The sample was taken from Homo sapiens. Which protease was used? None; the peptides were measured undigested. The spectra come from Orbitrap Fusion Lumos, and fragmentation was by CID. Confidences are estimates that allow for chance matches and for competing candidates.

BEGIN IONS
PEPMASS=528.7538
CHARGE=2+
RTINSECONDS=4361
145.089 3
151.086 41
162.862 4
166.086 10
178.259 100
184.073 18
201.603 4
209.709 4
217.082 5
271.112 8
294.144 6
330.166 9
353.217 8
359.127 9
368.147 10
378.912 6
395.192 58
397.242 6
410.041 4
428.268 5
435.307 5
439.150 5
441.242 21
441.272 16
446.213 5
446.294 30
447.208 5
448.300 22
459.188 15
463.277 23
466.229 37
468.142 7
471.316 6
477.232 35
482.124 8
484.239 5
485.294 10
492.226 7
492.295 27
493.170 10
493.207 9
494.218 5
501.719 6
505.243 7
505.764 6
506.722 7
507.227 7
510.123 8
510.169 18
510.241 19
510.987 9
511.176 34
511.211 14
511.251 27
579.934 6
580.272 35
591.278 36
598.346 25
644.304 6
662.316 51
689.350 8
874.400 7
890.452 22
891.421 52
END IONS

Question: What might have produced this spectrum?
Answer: SELFNATQF (0.99)

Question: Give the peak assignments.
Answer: 395.192 is y3 | 891.421 is b8 | 662.316 is b6 | 466.229 is y4 | 591.278 is b5 | 580.272 is y5 | 477.232 is b4 | 166.086 is y1 | 330.166 is b3 | 874.400 is b8-NH3 | 644.304 is b6-H2O | 294.144 is y2 | 217.082 is b2

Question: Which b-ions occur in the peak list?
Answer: b2, b3, b4, b5, b6 and b8.

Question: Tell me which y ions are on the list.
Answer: y1, y2, y3, y4 and y5.

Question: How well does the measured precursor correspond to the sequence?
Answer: Calc. m/z 528.7535, error +0.6 ppm.